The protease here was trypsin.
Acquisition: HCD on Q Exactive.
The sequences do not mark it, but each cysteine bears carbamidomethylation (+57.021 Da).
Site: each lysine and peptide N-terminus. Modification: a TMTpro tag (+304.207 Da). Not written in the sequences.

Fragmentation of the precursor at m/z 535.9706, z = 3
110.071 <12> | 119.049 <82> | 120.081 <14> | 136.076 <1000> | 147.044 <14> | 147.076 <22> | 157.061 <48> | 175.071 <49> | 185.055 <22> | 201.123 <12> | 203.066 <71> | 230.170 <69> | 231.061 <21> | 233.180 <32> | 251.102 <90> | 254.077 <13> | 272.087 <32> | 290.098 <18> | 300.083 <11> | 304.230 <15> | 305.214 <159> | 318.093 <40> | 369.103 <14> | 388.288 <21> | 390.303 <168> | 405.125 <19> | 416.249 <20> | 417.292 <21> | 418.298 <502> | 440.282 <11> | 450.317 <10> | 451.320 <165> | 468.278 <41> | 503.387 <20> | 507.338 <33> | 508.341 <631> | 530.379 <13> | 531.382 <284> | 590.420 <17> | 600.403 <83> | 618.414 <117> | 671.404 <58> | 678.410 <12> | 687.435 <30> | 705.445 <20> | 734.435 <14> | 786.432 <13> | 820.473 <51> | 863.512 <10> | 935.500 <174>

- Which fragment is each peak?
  {"y1 +K": 451.320, "y2 +G": 508.341, "y3 +Y": 671.404, "y4 +D": 786.432, "b1 +I": 418.298, "b2 +L": 531.382, "b3 +S": 618.414, "b4 +S": 705.445, "b5 +D": 820.473, "b6 +D": 935.500, "b3-18": 600.403, "b4-18": 687.435, "a1": 390.303, "a2": 503.387, "a3": 590.420, "internal-SS-28": 147.076, "internal-SS-18": 157.061, "internal-SS": 175.071, "internal-SD-18": 185.055, "internal-LS": 201.123, "internal-SD": 203.066, "internal-DD": 231.061, "internal-SSD-18": 272.087, "internal-SSD": 290.098, "internal-SDD-18": 300.083, "internal-SDD": 318.093, "internal-SSDD": 405.125, "imm. Y": 136.076, "intact tag": 305.214}

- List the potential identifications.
  ILSSDDYGK
P(correct): 99%
Next best: none

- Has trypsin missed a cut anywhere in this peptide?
  No, none.

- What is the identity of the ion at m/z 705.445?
  Ion: b4. m/z: 705.445. Corresponds to the first 4 residues (ILSS), charge 1+.

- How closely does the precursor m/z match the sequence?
  Against the calculated m/z of 535.9708, the error is -0.4 ppm.